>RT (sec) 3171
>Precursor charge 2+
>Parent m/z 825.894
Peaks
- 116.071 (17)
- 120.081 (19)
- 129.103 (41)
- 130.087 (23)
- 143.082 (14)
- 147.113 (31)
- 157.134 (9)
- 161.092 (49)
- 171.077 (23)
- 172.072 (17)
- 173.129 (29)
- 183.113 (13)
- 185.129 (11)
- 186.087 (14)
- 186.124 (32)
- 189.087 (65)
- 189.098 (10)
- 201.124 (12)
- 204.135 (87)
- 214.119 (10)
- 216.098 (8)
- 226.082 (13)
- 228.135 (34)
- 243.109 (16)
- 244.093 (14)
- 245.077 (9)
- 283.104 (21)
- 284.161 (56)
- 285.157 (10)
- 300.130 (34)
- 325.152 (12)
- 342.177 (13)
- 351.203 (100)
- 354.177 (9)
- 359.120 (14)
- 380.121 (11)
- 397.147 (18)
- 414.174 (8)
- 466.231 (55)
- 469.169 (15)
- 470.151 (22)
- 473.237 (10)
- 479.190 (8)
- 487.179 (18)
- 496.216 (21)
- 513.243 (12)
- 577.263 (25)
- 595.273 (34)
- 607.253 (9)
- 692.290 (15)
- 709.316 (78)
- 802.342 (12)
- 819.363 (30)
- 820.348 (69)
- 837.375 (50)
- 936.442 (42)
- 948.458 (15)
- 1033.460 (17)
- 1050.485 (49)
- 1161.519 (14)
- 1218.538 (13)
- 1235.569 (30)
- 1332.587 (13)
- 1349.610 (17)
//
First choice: TSINGQNVQNEDFGK (99%)
Elemental formula: C68H107N21O27
Theoretical neutral mass: 1649.7645 Da
Bonds covered: 13 of 14
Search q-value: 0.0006
Precursor neutral mass: 1649.773 Da
Specificity: one end was not made by the enzyme
Order not fixed by the main ion series: T1-S2
What each peak is: 147.113 is y1 | 204.135 is y2 | 351.203 is y3 | 466.231 is y4 | 595.273 is y5 | 709.316 is y6 | 837.375 is y7 | 936.442 is y8 | 1050.485 is y9 | 1235.569 is y11 | 1349.610 is y12 | 189.087 is b2 | 473.237 is b5 | 129.103 is y1-H2O | 130.087 is y1-NH3 | 186.124 is y2-H2O | 577.263 is y5-H2O | 692.290 is y6-NH3 | 819.363 is y7-H2O | 820.348 is y7-NH3 | 1033.460 is y9-NH3 | 1161.519 is y10-NH3 | 1218.538 is y11-NH3 | 1332.587 is y12-NH3 | 171.077 is b2-H2O | 284.161 is b3-H2O | 161.092 is a2 | 172.072 is internal NG | 173.129 is internal SI-CO | 183.113 is internal SI-H2O | 186.087 is internal GQ | 201.124 is internal SI | 214.119 is internal NV | 216.098 is internal NE-CO | 226.082 is internal NE-H2O | 228.135 is internal IN | 243.109 is internal QN | 244.093 is internal NE | 245.077 is internal ED | 285.157 is internal ING | 300.130 is internal NGQ | 342.177 is internal QNV | 359.120 is internal NED | 414.174 is internal NGQN | 487.179 is internal QNED | 120.081 is immonium F

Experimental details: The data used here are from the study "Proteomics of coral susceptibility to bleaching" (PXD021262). Sample conditions: organism: Montipora capitata; material: coral tissue and skeletal matrix. Proteolysis: trypsin. Run on Q Exactive, fragmented with HCD.